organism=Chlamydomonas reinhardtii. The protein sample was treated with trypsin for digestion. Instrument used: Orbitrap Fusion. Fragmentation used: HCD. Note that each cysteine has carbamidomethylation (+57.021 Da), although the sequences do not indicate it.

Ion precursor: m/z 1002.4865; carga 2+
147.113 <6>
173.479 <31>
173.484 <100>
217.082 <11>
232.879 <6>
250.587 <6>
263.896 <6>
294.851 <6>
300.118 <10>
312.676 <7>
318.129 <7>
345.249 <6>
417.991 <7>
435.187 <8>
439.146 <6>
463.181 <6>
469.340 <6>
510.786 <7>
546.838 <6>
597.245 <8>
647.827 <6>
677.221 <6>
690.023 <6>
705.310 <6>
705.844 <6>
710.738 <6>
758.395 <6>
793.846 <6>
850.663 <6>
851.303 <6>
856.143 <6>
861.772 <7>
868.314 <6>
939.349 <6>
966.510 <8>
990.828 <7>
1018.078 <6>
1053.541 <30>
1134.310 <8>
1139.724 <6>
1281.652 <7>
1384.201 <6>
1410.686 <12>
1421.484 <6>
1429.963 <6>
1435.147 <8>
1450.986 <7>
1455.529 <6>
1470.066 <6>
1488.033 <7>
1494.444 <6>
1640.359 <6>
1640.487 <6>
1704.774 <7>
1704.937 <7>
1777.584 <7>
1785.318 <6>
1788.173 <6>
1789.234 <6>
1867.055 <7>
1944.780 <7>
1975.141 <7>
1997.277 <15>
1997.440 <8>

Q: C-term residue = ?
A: It is lysine (K).

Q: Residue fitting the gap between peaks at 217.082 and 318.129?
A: Peak-to-peak difference 101.047; matches threonine (T), residue mass 101.048.

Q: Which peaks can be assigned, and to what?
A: [(147.113, "y(1)+"), (217.082, "b(2)+"), (300.118, "b(3)-H2O+"), (318.129, "b(3)+"), (345.249, "y(3)+"), (463.181, "b(4)-H2O+"), (705.310, "b(6)-H2O+"), (705.844, "y(12)++"), (966.510, "y(8)+"), (1053.541, "y(9)+"), (1281.652, "y(11)+"), (1410.686, "y(12)+")]

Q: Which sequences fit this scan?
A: TDTYLEEVSSCNIFVVK 99%